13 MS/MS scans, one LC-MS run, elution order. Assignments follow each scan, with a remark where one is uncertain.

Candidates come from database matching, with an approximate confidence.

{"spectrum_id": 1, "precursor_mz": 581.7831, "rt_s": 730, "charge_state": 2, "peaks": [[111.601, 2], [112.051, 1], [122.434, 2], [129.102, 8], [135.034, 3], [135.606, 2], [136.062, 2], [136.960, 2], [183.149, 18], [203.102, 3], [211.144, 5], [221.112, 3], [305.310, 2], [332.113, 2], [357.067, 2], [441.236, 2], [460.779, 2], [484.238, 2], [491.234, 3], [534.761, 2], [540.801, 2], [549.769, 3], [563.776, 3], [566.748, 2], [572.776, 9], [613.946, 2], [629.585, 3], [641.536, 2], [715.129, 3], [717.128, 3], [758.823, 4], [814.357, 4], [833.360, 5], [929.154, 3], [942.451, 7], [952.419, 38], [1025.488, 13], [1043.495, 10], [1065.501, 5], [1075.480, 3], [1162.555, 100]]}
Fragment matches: 221.112: y2 +TT; 952.419: y9; 1065.501: y10 +I; 211.144: b2 +PI; 484.238: b5 +GSE; 814.357: b8 +NSE; 942.451: b9 +K; 1043.495: b10 +T; 203.102: y2-18; 1025.488: b10-18; 183.149: a2; 572.776: parent-18^2+; 1162.555: parent
Leading candidate: PIGSENSEKTT
Estimated confidence: 99%
Other candidates: n/a
Elemental formula: C47H79N13O21 | Monoisotopic mass: 1161.5513 Da | Intensity explained: 75% | Source protein: Alpha-S1-casein (CSN1S1, P02662) | Organism: Bos taurus | Order not shown by the fragments: G3-E5, N6-E8

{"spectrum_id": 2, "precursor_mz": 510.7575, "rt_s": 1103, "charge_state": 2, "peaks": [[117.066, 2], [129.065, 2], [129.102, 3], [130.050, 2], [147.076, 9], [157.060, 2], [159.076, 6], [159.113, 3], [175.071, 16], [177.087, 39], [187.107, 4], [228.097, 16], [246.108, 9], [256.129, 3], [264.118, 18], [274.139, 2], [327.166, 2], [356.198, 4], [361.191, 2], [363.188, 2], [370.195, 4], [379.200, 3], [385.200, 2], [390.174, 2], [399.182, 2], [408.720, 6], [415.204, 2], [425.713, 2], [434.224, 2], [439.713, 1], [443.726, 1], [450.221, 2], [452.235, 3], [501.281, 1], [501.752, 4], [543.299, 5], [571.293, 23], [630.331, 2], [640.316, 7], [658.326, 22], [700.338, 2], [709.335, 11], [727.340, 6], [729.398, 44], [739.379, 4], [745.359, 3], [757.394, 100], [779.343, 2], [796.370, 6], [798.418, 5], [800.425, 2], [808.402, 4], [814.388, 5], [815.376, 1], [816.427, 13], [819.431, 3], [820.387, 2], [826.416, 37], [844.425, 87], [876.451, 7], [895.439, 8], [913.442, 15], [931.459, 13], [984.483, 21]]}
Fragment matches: 177.087: y2 +SA; 264.118: y3 +S; 363.188: y4 +V; 450.221: y5 +S; 819.431: y9; 876.451: y10 +G; 415.204: b5; 571.293: b7 +GV; 658.326: b8 +S; 757.394: b9 +V; 379.200: b9^2+; 844.425: b10 +S; 931.459: b11 +S; 159.076: y2-18; 246.108: y3-18; 640.316: b8-18; 739.379: b9-18; 370.195: b9-18^2+; 826.416: b10-18; 913.442: b11-18; 117.066: a2; 543.299: a7; 630.331: a8; 729.398: a9; 816.427: a10; 501.752: parent-18^2+; 147.076: int(SS-28); 157.060: int(SS-18); 159.113: int(VS-28); 175.071: int(SS); 187.107: int(VS); 256.129: int(SVS-18); 274.139: int(SVS)
Leading candidate: GSGGRGVSVSSA
Estimated confidence: 99%
Other candidates: n/a
Elemental formula: C39H69N15O17 | Monoisotopic mass: 1019.4996 Da | Intensity explained: 80% | Source protein: Keratin, type I cytoskeletal 19 (KRT19, P08727) | Organism: Homo sapiens | Order not shown by the fragments: G1-S2, G4-R5, G6-V7

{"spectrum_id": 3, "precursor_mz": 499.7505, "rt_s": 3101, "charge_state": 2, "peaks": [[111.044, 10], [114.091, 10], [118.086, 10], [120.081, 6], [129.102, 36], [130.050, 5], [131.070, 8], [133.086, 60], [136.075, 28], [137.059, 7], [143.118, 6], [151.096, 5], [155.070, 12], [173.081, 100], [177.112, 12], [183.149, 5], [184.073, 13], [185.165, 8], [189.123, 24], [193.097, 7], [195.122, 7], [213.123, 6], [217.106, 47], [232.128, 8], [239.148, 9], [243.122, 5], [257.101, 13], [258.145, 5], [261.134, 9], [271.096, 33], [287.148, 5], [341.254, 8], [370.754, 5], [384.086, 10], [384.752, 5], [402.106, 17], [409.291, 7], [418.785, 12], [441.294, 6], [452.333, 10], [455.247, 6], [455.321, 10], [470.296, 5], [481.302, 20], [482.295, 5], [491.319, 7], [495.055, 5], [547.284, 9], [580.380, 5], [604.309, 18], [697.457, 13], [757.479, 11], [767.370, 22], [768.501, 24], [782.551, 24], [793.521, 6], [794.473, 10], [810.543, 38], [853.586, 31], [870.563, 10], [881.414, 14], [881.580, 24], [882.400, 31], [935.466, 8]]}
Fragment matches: 118.086: y1 +V; 232.128: y2 +N; 258.145: b2 +KE; 547.284: b5 +FAA; 604.309: b6 +G; 767.370: b7 +Y; 881.414: b8 +N; 120.081: imm F; 136.075: imm Y
Leading candidate: KEFAAGYNV
Estimated confidence: 90%
Other candidates: n/a
Elemental formula: C46H67N11O14 | Monoisotopic mass: 997.4869 Da | Intensity explained: 13% | Source protein: Phospholipid hydroperoxide glutathione peroxidase GPX4 (GPX4, P36969) | Organism: Homo sapiens | Order not shown by the fragments: K1-E2, F3-A5

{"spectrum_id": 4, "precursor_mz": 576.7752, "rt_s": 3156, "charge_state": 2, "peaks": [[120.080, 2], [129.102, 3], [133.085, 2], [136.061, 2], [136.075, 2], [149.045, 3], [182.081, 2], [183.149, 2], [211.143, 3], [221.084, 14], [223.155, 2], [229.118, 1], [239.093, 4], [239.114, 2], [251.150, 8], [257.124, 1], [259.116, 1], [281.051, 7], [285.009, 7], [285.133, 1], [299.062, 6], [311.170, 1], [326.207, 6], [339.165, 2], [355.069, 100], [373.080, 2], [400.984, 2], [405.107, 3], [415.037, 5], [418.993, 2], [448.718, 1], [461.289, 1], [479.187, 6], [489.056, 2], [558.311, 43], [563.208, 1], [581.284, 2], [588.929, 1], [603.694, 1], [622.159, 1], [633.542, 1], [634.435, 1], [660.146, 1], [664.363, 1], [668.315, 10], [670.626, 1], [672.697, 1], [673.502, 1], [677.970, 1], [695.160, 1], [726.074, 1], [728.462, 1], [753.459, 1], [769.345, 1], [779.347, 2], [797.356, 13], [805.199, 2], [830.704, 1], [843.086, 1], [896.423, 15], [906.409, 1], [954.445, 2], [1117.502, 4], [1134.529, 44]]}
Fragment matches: 182.081: y1 +Y; 581.284: y4 +RWG; 668.315: y5 +S; 797.356: y6 +E; 896.423: y7 +V; 448.718: y7^2+; 257.124: b2 +QQ; 779.347: y6-18; 239.114: b2-18; 339.165: b3-17; 954.445: b8-17; 136.075: imm Y
Leading candidate: QQVESRWGY
Estimated confidence: 90%
Other candidates: n/a
Elemental formula: C51H73N15O16 | Monoisotopic mass: 1151.5360 Da | Intensity explained: 15% | Order not shown by the fragments: R6-G8

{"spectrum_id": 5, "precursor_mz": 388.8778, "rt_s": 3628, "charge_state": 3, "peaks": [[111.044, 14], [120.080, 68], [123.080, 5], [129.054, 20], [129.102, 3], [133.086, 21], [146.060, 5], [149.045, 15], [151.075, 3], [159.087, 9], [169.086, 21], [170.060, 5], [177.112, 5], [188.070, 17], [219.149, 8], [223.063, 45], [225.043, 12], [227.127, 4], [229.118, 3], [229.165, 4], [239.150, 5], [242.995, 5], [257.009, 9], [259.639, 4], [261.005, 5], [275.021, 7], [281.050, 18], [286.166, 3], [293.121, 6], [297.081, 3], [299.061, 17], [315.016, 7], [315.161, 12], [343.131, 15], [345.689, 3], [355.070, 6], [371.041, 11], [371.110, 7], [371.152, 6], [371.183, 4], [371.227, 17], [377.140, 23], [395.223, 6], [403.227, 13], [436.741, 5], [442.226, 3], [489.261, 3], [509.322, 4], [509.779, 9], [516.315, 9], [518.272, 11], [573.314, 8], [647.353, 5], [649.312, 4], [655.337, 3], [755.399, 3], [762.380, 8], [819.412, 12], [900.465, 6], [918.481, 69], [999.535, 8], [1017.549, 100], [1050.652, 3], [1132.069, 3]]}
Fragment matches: 403.227: y3 +REV; 516.315: y4 +I; 647.353: y5 +M; 762.380: y6 +D; 1017.549: y8 +VR; 518.272: b4; 259.639: b4^2+; 649.312: b5 +M; 229.118: y2-18; 900.465: y7-18; 999.535: y8-18; 219.149: a2; 120.080: imm F
Leading candidate: FVRDMIREV
Estimated confidence: 99%
Other candidates: n/a
Elemental formula: C51H85N15O14S | Monoisotopic mass: 1163.6121 Da | Intensity explained: 32% | Source protein: Large ribosomal subunit protein eL36 (RPL36, Q9Y3U8) | Organism: Homo sapiens | Order not shown by the fragments: V2-R3, R7-V9

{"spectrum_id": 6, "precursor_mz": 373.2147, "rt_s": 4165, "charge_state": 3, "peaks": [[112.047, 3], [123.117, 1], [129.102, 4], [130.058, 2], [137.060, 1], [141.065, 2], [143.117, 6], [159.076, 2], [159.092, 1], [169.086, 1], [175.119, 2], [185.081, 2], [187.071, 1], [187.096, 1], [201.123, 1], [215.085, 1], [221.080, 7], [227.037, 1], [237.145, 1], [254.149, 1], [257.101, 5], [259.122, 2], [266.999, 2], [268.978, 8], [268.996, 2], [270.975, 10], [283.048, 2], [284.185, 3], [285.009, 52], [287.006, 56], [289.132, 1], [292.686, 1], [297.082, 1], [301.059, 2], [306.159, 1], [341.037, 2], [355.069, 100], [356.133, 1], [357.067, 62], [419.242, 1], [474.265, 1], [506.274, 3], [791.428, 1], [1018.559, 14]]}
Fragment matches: 175.119: y1 +R; 306.159: y2 +M; 419.242: y3 +L; 506.274: y4 +S; 791.428: y6 +VW; 474.265: y7^2+ +R; 1018.559: y8 +A; 289.132: y2-17; 143.117: a2; 159.092: imm W
Leading candidate: VARVWSLMR
Estimated confidence: 90%
Other candidates: n/a
Elemental formula: C50H84N16O11S | Monoisotopic mass: 1116.6226 Da | Intensity explained: 8% | Source protein: MICOS complex subunit MIC13 (MICOS13, Q5XKP0) | Organism: Homo sapiens | Order not shown by the fragments: V4-W5

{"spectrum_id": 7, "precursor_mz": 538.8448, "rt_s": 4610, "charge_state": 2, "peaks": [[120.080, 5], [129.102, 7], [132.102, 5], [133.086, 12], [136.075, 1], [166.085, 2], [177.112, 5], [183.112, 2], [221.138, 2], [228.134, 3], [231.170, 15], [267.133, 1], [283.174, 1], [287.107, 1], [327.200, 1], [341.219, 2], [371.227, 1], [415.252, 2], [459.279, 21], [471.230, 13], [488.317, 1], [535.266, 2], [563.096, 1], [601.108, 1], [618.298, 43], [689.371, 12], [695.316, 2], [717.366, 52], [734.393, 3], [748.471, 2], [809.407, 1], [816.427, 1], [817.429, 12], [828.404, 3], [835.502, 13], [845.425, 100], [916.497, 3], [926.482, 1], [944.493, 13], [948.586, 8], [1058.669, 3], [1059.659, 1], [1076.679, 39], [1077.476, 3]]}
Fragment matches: 488.317: y4; 748.471: y6 +FI; 835.502: y7 +S; 948.586: y8 +L; 1076.679: parent; 120.080: imm F
Leading candidate: KLSFIIRTV
Estimated confidence: 90%
Other candidates: n/a
Elemental formula: C51H89N13O12 | Monoisotopic mass: 1075.6754 Da | Intensity explained: 16% | Source protein: Leucyl-cystinyl aminopeptidase (LNPEP, Q9UIQ6) | Organism: Homo sapiens | Order not shown by the fragments: F4-I5, I6-V9

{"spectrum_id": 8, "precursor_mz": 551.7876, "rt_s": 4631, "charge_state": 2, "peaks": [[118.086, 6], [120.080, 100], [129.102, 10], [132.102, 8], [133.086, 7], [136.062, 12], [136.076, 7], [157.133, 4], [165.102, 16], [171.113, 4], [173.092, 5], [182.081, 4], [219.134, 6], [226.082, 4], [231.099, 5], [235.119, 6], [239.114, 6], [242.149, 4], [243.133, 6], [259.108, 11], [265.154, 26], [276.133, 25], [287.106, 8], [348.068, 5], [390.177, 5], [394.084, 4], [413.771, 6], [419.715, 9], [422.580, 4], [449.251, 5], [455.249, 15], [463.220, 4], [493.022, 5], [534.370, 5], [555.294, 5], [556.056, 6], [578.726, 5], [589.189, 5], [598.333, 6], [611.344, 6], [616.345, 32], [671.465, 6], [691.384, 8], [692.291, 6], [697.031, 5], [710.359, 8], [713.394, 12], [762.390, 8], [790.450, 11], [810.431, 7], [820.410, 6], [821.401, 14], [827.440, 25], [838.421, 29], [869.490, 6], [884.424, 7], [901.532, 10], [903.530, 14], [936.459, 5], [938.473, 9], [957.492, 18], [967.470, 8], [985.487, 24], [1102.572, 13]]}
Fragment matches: 118.086: y1 +V; 265.154: y2 +F; 616.345: y5 +HTL; 713.394: y6 +P; 827.440: y7 +N; 276.133: b2 +FQ; 390.177: b3 +N; 838.421: b7; 419.715: b7^2+; 985.487: b8 +F; 598.333: y5-18; 938.473: y8-17; 259.108: b2-17; 820.410: b7-18; 967.470: b8-18; 957.492: a8; 1102.572: parent; 235.119: int(PH); 239.114: int(HT); 449.251: int(PHTL); 120.080: imm F
Leading candidate: FQNPHTLFV
Estimated confidence: 99%
Other candidates: n/a
Elemental formula: C53H75N13O13 | Monoisotopic mass: 1101.5607 Da | Intensity explained: 56% | Source protein: Protein GREB1 (GREB1, Q4ZG55) | Organism: Homo sapiens | Order not shown by the fragments: F1-Q2, H5-L7

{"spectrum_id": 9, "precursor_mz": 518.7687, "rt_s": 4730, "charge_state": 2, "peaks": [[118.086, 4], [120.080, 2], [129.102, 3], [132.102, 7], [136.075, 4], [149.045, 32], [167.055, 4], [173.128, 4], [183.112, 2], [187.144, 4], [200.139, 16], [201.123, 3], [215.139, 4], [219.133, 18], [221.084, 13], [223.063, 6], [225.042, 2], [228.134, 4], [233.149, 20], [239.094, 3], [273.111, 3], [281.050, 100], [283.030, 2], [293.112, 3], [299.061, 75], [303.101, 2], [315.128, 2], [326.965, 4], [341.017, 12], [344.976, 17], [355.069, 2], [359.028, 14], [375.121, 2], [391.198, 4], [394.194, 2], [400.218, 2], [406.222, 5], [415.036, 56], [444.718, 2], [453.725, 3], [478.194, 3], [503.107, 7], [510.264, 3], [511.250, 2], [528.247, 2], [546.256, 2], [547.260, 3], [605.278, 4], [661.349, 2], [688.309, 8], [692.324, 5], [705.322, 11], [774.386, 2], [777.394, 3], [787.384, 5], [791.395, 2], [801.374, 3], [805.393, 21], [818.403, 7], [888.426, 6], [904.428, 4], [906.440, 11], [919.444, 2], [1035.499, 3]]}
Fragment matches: 118.086: y1 +V; 219.133: y2 +T; 228.134: b2 +NL; 391.198: b3 +Y; 705.322: b6 +EGQ; 818.403: b7 +I; 919.444: b8 +T; 201.123: y2-18; 791.395: y7-18; 801.374: b7-17; 200.139: a2; 136.075: imm Y
Leading candidate: NLYEGQITV
Estimated confidence: 90%
Other candidates: n/a
Elemental formula: C46H73N11O16 | Monoisotopic mass: 1035.5237 Da | Intensity explained: 13% | Source protein: Phospholipid-transporting ATPase ABCA3 (ABCA3, Q99758) | Organism: Homo sapiens | Order not shown by the fragments: N1-L2, E4-Q6

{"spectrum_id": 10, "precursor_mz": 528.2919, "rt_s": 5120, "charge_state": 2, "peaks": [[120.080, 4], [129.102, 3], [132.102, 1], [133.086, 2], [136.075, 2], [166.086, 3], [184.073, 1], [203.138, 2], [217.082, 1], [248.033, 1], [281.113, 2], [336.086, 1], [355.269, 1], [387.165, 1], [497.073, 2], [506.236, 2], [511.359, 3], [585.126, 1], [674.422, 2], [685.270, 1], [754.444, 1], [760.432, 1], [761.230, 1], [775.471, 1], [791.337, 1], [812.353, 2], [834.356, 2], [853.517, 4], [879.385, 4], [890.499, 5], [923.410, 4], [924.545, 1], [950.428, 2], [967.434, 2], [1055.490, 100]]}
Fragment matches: 166.086: y1 +F; 281.113: y2 +D; 355.269: b3 +KLI; 511.359: b5 +GV; 674.422: b6 +Y; 775.471: b7 +T; 890.499: b8 +D; 120.080: imm F; 136.075: imm Y
Leading candidate: KLIGVYTDF
Estimated confidence: 90%
Other candidates: n/a
Elemental formula: C51H78N10O14 | Monoisotopic mass: 1054.5699 Da | Intensity explained: 14% | Source protein: Polynucleotide 5'-hydroxyl-kinase NOL9 (NOL9, Q5SY16) | Organism: Homo sapiens | Order not shown by the fragments: K1-I3, G4-V5

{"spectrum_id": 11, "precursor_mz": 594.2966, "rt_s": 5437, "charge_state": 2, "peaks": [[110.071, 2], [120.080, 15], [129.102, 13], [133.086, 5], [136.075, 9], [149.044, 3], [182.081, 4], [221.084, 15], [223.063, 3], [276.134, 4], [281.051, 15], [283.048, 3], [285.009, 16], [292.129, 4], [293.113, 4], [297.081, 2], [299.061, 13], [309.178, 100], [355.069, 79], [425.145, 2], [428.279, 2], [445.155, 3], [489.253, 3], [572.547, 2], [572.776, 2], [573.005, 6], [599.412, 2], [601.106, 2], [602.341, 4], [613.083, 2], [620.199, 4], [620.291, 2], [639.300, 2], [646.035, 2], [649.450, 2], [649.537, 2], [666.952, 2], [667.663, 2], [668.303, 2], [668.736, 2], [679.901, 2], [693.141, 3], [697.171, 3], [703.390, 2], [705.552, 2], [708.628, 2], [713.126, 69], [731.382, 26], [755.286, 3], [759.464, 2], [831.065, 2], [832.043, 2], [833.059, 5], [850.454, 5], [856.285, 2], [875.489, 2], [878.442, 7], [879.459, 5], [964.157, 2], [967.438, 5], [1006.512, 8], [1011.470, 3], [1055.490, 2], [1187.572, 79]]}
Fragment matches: 182.081: y1 +Y; 489.253: b4; 602.341: b5 +L; 731.382: b6 +E; 878.442: b7 +F; 1006.512: b8 +Q; 292.129: y2-18; 293.113: y2-17; 703.390: a6; 850.454: a7; 120.080: imm F; 136.075: imm Y
Leading candidate: GQRFLEFQY
Estimated confidence: 90%
Other candidates: n/a
Elemental formula: C56H78N14O15 | Monoisotopic mass: 1186.5771 Da | Intensity explained: 15% | Source protein: Desmoplakin (DSP, P15924) | Organism: Homo sapiens | Order not shown by the fragments: G1-F4

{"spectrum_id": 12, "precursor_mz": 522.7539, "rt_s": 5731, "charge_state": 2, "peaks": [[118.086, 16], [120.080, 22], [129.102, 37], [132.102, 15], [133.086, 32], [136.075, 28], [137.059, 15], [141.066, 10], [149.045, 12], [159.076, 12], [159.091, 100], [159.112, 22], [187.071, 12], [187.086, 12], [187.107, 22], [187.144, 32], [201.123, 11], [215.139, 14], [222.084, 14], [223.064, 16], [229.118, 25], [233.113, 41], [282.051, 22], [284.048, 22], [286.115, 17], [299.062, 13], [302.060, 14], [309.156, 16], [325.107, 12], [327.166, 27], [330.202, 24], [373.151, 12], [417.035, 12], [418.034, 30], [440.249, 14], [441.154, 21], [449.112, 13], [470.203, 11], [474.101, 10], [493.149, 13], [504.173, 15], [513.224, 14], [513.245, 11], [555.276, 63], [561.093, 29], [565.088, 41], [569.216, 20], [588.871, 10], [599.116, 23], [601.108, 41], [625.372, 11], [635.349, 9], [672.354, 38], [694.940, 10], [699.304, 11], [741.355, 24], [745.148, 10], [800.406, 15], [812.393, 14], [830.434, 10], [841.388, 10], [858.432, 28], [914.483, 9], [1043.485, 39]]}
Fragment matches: 118.086: y1 +V; 233.113: y2 +D; 672.354: y6; 858.432: y7 +W; 187.071: b2 +GE; 373.151: b3 +W; 470.203: b4 +P; 699.304: b6 +TQ; 812.393: b7 +L; 159.076: a2; 309.156: int(PTQ-18); 327.166: int(PTQ); 440.249: int(PTQL); 513.245: int(WPTQ); 555.276: int(PTQLD); 159.091: imm W
Leading candidate: GEWPTQLDV
Estimated confidence: 99%
Other candidates: n/a
Elemental formula: C47H69N11O16 | Monoisotopic mass: 1043.4924 Da | Intensity explained: 32% | Source protein: Amidophosphoribosyltransferase (PPAT, Q06203) | Organism: Homo sapiens | Order not shown by the fragments: G1-E2, T5-Q6

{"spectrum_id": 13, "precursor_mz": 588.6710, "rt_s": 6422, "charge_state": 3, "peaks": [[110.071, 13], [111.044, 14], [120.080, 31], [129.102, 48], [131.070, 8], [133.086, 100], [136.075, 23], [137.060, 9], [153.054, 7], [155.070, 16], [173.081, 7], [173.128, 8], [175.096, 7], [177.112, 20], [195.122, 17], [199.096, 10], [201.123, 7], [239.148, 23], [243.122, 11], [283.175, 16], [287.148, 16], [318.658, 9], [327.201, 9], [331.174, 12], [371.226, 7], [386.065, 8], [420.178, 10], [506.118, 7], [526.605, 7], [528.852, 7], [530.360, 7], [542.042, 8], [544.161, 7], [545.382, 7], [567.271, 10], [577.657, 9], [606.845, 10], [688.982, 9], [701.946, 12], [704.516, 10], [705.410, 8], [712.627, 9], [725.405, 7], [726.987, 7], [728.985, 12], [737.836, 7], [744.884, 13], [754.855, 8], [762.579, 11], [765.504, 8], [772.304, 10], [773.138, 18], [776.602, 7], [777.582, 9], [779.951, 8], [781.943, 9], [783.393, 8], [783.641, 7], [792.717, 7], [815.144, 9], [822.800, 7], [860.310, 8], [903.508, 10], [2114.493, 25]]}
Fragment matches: nothing assigned
Leading candidate: unknown

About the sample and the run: The biological material was derived from Homo sapiens. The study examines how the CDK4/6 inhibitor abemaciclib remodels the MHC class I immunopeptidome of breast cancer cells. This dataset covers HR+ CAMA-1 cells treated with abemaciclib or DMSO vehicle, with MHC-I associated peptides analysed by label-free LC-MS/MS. Sample conditions: strain: CAMA-1; material: cell line; health: breast adenocarcinoma (HR+); treatment: abemaciclib. Digestion: none; peptides measured without protease treatment. Instrument = LTQ FT.